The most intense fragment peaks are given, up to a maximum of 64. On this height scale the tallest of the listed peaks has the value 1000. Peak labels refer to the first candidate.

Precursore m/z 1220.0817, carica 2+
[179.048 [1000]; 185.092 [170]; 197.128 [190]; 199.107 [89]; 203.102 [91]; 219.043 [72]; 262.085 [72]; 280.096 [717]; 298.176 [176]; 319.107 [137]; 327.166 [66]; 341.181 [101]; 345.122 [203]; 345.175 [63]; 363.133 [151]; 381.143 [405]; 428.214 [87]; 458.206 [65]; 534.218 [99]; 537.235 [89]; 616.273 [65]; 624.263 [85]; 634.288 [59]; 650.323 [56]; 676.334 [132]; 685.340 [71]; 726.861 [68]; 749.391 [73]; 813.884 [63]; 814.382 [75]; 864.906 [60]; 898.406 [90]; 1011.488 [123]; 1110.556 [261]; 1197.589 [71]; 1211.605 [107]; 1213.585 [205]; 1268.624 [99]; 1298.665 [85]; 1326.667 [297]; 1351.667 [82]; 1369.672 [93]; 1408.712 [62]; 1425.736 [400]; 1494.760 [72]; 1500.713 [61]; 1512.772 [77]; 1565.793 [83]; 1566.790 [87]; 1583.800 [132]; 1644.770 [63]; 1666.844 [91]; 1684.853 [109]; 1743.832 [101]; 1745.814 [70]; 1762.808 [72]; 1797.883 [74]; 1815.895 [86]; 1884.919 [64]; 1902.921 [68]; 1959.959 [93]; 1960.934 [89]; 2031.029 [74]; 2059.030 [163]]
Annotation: y1 +C(+57.02) = 179.048; y2 +T = 280.096; y3 +T = 381.143; y5 +GV = 537.235; y6 +S = 624.263; y17 = 1762.808; b11 = 1213.585; b12 +L = 1326.667; b13 +V = 1425.736; b14 +S = 1512.772; b15 +A = 1583.800; b16 +T = 1684.853; b17 +M = 1815.895; b18 +S = 1902.921; b19 +G = 1959.959; b20 +V = 2059.030; y2-H2O = 262.085; y3-H2O = 363.133; b2-H2O = 197.128; b3-H2O = 298.176; b13-NH3 = 1408.712; b14-H2O = 1494.760; b15-H2O = 1565.793; b15-NH3 = 1566.790; b16-H2O = 1666.844; b17-H2O = 1797.883; b18-H2O = 1884.919; a12 = 1298.665; a20 = 2031.029; internal-TT-H2O = 185.092; internal-TP = 199.107; internal-TT = 203.102; internal-SGVT = 345.175; internal-PTYGD = 534.218
Candidate: LTTPTYGDLNHLVSATMSGVTTC(+57.02)
Match confidence: secure
PTMs: carbamidomethylation on C23
Elemental formula: C103H167N27O37S2
Calculated monoisotopic mass: 2438.1458 Da
Mass error: +1.3 ppm
Share of listed intensity explained: 68%
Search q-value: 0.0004

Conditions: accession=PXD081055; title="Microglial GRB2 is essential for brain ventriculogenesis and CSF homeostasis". Origin (species): Mus musculus. Proteolytic enzyme: trypsin. Mass spectrometer: Q Exactive Plus. Fragmentation method: HCD.